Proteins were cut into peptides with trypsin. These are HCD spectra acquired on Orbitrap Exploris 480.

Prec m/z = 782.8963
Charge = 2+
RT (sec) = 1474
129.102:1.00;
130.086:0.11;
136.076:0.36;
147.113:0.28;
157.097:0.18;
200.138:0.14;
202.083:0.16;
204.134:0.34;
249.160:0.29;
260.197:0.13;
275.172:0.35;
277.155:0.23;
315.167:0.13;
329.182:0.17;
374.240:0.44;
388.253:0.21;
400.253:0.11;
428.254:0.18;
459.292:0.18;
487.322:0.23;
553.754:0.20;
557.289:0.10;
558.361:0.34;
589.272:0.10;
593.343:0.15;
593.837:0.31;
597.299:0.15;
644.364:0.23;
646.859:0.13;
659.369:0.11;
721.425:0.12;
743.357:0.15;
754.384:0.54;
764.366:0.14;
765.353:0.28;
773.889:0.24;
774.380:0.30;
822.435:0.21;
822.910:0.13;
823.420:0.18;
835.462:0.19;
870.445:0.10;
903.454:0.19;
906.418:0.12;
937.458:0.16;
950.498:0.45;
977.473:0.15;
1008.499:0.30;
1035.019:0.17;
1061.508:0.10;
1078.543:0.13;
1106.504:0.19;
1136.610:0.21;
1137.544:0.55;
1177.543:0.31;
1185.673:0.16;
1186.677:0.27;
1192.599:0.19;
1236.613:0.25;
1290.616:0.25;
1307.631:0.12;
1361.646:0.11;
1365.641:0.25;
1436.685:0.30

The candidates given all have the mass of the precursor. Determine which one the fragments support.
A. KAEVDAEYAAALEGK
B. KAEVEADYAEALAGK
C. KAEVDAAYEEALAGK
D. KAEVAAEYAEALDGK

Answer: B

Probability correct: 0.99
Annotation: 129.102 -> y1-H2O+; 130.086 -> y1-NH3+; 136.076 -> Imm-Y; 147.113 -> y1+; 200.138 -> b2+; 204.134 -> y2+; 275.172 -> y3+; 329.182 -> b3+; 388.253 -> y4+; 400.253 -> a4+; 428.254 -> b4+; 459.292 -> y5+; 553.754 -> b10++; 557.289 -> b5+; 589.272 -> b11++; 659.369 -> y7+; 743.357 -> b7+; 773.889 -> prec-H2O++; 774.380 -> prec-NH3++; 822.435 -> y8+; 906.418 -> b8+; 937.458 -> y9+; 977.473 -> b9+; 1008.499 -> y10+; 1106.504 -> b10+; 1137.544 -> y11+; 1177.543 -> b11+; 1236.613 -> y12+; 1290.616 -> b12+; 1361.646 -> b13+; 1365.641 -> y13+; 1436.685 -> y14+